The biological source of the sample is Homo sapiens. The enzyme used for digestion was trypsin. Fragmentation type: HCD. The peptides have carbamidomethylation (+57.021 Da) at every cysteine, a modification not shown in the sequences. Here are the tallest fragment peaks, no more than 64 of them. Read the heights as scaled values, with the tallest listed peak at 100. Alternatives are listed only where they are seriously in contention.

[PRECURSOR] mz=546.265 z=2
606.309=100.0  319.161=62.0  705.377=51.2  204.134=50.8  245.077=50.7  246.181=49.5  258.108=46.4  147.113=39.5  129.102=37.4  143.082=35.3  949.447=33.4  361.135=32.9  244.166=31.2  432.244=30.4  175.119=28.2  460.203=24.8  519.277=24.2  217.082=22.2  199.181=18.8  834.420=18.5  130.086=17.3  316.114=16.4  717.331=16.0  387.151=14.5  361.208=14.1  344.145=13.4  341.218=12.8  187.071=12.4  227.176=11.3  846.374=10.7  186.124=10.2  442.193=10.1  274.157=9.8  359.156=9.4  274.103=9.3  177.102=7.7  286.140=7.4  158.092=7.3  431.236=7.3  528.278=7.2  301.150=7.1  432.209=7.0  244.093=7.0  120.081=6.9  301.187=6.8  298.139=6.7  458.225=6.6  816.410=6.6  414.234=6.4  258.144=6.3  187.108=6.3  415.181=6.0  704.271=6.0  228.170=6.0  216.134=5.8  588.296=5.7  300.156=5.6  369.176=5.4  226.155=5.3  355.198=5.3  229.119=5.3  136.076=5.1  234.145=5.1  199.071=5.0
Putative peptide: AAN(deam)EVSSADVK (prob. 0.99)
Matched intensity: 63%
Backbone bonds with an ion: 9 of 10
Source protein: Limbic system-associated membrane protein (LSAMP, Q13449)
Position in protein: 199-209
Order not fixed by the main ion series: none
Matched peaks:
  129.102 y_1-H2O
  130.086 y_1-NH3
  143.082 b_2
  147.113 y_1
  187.071 int AN(deam)
  187.108 int VS
  217.082 int N(deam)E-CO
  228.170 y_2-H2O
  229.119 int EV
  245.077 int N(deam)E
  246.181 y_2
  258.108 b_3
  274.103 int SAD
  286.140 int ADV
  316.114 int AN(deam)E
  344.145 int N(deam)EV
  359.156 a_4
  361.135 int SSAD
  361.208 y_3
  387.151 b_4
  414.234 y_4-H2O
  415.181 int AN(deam)EV
  432.244 y_4
  519.277 y_5
  588.296 y_6-H2O
  606.309 y_6
  705.377 y_7
  816.410 y_8-H2O
  834.420 y_8
  949.447 y_9